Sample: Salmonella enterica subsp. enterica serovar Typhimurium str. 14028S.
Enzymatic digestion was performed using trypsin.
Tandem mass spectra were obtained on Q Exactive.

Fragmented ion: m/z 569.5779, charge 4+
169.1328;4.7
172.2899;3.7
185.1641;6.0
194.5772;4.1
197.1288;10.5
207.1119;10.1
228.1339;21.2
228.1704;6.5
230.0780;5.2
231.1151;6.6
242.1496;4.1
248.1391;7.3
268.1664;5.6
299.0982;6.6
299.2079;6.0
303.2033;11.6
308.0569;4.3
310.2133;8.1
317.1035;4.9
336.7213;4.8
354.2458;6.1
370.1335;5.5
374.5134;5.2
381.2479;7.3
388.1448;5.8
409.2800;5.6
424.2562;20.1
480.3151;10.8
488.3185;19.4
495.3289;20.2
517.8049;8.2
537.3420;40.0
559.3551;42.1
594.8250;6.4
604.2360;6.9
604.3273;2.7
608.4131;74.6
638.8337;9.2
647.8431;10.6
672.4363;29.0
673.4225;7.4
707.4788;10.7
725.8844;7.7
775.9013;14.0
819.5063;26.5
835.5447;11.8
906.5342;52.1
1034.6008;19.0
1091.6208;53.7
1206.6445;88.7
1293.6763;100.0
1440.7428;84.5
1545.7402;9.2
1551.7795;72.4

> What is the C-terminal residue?
Lysine, K.

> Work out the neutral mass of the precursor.
It is 2274.282 Da, since (m/z − 1.00728) × 4 gives that value.

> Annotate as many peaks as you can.
  303.2033 y_3 +GVK
  488.3185 y_5 +GK
  559.3551 y_6 +A
  672.4363 y_7 +I
  336.7213 y_7^2
  819.5063 y_8 +F
  906.5342 y_9 +S
  1034.6008 y_11 +GA
  517.8049 y_11^2
  1091.6208 y_12 +G
  1206.6445 y_13 +N(+0.98)
  1293.6763 y_14 +S
  1440.7428 y_15 +F
  228.1704 b_2 +VK
  299.2079 b_3 +A
  495.3289 b_5 +PV
  608.4131 b_6 +I
  707.4788 b_7 +V
  354.2458 b_7^2
  835.5447 b_8 +Q
  594.8250 y_13-18^2
  638.8337 y_14-17^2
  1551.7795 y_16-17
  775.9013 y_16-18^2
  169.1328 int PV-28
  197.1288 int PV
  228.1339 int VQ
  230.0780 int N(+0.98)GG
  242.1496 int IAG
  268.1664 int APV
  310.2133 int PVI
  381.2479 int APVI
  409.2800 int PVIV
  537.3420 int PVIVQ

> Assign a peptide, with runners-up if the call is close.
VKAPVIVQFSN(+0.98)GGASFIAGKGVK
Confidence in the match: very strong, 98%

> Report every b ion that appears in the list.
b2, b3, b5, b6, b7 and b8.

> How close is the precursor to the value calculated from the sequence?
Taking 569.5757 as the calculated m/z, the error equals +3.9 ppm.

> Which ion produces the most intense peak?
The peak at m/z 1293.6763 belongs to y_14, i.e. the last 14 residues (SNGGASFIAGKGVK), charge 1+.

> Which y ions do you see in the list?
y3, y5, y6, y7, y8, y9, y11, y12, y13, y14 and y15.